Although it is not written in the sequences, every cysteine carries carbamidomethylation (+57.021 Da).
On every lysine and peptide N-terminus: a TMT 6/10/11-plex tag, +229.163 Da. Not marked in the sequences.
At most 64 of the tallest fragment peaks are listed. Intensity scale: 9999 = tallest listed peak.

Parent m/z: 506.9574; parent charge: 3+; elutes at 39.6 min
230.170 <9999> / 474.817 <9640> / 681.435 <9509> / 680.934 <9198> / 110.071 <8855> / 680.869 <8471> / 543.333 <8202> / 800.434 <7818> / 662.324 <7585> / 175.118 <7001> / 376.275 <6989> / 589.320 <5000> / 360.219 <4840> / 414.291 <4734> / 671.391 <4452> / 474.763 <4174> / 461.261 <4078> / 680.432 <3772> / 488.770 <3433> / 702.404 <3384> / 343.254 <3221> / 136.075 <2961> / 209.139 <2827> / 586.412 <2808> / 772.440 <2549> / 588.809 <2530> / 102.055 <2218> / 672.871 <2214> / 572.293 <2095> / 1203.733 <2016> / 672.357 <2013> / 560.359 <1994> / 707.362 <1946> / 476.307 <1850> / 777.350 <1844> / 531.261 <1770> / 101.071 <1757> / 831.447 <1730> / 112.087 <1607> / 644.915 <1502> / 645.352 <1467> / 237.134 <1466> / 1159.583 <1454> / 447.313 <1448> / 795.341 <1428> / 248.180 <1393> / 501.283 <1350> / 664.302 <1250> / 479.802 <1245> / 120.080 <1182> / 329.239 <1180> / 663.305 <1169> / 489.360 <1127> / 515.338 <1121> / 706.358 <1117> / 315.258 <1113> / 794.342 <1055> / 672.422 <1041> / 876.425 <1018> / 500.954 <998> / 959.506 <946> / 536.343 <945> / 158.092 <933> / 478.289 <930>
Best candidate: LAEQELQFRR
Match probability: 0.99
Elemental formula: C64[13C]4H112N19[15N]O19; Precursor error: -0.9 ppm; Explained intensity: 45%; Bond coverage: 7 of 9; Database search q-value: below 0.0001; Protein: MICOS complex subunit MIC60 (IMMT, A0ABI7VZU1); Residues: 516-525; Species: Felis catus; Measured neutral mass: 1517.850 Da; Residues the ladder does not order: L6-Q7, F8-R9
Interpreted peaks:
230.170  whole tag
543.333  b3
800.434  b5
175.118  y1
589.320  y4-NH3
360.219  y5^2
414.291  b2
671.391  b4
461.261  y3-NH3
488.770  y7^2
702.404  y5-NH3
343.254  b1
772.440  a5
588.809  y9^2
102.055  E immonium
672.871  b9^2
101.071  Q immonium
831.447  y6-NH3
112.087  R-NH3 immonium
1159.583  y9-NH3
501.283  p-NH3^3
120.080  F immonium
515.338  a3
315.258  a1
500.954  p-H2O^3
959.506  y7-NH3
158.092  y1-NH3
478.289  y3

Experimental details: Species sampled: Felis catus. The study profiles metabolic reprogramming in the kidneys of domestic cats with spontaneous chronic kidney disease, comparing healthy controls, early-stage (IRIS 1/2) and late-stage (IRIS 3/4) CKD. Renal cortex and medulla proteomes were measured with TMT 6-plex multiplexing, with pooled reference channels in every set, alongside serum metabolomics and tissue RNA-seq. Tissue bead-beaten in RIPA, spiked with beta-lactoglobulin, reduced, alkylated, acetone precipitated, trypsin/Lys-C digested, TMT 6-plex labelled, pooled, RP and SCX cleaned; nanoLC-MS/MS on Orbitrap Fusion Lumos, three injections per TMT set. The protease here was trypsin. The mass spectrometer used for acquisition was Orbitrap Fusion Lumos.